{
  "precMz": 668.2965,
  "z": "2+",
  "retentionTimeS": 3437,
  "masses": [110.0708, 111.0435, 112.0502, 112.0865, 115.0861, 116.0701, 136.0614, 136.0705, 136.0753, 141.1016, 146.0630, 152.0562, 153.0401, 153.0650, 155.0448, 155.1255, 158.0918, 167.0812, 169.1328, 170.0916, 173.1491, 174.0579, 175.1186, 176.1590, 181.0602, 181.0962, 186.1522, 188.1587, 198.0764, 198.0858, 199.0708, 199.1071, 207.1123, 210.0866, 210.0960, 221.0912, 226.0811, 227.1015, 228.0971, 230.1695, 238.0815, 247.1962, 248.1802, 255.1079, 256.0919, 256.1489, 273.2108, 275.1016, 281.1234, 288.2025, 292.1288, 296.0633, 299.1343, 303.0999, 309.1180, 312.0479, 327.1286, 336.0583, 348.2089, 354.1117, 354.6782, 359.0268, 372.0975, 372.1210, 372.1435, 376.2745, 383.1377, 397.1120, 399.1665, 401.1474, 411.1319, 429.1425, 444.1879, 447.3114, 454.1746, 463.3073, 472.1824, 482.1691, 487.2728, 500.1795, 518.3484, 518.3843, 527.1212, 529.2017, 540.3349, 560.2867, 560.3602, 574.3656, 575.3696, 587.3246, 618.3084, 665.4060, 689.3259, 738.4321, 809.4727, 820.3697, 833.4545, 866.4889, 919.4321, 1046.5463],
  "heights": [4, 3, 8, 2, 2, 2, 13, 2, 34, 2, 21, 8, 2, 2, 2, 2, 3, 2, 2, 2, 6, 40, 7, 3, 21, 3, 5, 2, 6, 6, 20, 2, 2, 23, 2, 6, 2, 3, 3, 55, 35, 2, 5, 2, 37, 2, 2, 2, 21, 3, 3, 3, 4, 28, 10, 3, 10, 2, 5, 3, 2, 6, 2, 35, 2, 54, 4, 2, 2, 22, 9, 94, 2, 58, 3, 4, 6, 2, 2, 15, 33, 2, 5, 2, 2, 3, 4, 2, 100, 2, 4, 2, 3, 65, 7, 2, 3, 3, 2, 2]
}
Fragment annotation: immonium Y at 136.0753, a1 at 146.0630, b1 at 174.0579, internal YG at 221.0912, tag ion at 230.1695, a2 at 275.1016, internal GAY at 292.1288, internal S(+79.97)GA at 296.0633, b2 at 303.0999, b3-H3PO4 at 372.1210, y1 at 376.2745, b4-H3PO4 at 429.1425, y2 at 447.3114, b5-H3PO4 at 500.1795, y3 at 518.3484, b4 at 527.1212, y4 at 575.3696, y5 at 738.4321, y6 at 809.4727, y7 at 866.4889
Sequence: (+42.01)-MES(+79.97)GAYGAAK(+229.16)
Probability correct: 99%
Mods: acetylation on the N-terminus, phosphorylation on S3 and a TMT 6/10/11-plex tag on K10
Theoretical neutral mass: 1334.5781 Da
Mass error: +0.3 ppm
Share of listed intensity explained: 61%
Bond coverage: 9 of 9
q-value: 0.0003
Protein match: Synaptogyrin-2 (SYNGR2, O43760)
Location: 1-10
Protein's organism: Homo sapiens
Neutral mass: 1334.578 Da

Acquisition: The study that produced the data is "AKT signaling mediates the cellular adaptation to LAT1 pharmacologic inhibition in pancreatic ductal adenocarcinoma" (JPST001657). organism=Homo sapiens. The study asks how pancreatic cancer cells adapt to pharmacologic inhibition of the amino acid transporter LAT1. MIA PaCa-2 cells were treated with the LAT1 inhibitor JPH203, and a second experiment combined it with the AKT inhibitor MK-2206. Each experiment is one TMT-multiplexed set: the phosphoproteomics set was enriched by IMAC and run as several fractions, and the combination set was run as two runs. Protease used: trypsin. Measured on Q Exactive.